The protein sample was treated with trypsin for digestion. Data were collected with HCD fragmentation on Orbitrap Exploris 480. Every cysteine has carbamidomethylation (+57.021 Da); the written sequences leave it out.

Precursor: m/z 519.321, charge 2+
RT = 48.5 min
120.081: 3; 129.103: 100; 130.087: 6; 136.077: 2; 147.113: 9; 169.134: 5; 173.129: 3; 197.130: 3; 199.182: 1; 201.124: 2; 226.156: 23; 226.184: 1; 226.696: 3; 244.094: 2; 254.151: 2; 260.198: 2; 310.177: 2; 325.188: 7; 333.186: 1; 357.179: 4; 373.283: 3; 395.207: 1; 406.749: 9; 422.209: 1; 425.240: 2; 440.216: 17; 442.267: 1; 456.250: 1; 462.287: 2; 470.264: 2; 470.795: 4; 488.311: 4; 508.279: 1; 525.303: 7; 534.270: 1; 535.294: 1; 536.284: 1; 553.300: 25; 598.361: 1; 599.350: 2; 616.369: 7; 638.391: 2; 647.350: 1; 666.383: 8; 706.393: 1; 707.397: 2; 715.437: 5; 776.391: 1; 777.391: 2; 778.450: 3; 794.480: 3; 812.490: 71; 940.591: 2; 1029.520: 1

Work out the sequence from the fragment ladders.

At charge 2+, a precursor m/z of 519.321 gives a neutral mass of 1036.627 Da.

y ions, from the C-terminus, starting at water plus a proton (19.018):
y1 147.113: +128.095 = K
y2 260.198: +113.085 = L/I
y3 373.283: +113.085 = L/I
y4 488.311: +115.028 = D
y5 616.369: +128.058 = Q
y6 715.437: +99.068 = V
y7 812.490: +97.053 = P
y8 940.591: +128.101 = K
Last y ion to MH+: 97.04 = P

The b series is read from the N-terminus and starts from a proton (1.007):
b2 226.156: +225.149 = maybe K + P; order not shown
b? 778.450: +552.294 = a gap that this step does not resolve
(MH+ - H2O) less the final b ion: 241.17 = maybe K + L/I; order not shown

Peptide: PKPVQDLIK | calculated mass: 1036.628 Da. These steps cannot tell L from I.

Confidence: very high
Ions assigned:
mz,ion
129.103,y1-H2O
130.087,y1-NH3
147.113,y1
169.134,int PV-CO
197.130,int PV
226.156,b2
244.094,int QD
260.198,y2
325.188,int PVQ
333.186,b6++
357.179,int QDL
373.283,y3
406.749,y7++
440.216,int PVQD
456.250,int VQDL
462.287,y8-NH3++
470.264,int QDLI
470.795,y8++
488.311,y4
553.300,int PVQDL
598.361,y5-H2O
616.369,y5
647.350,b6-H2O
666.383,int PVQDLI
715.437,y6
778.450,b7
794.480,y7-H2O
812.490,y7
940.591,y8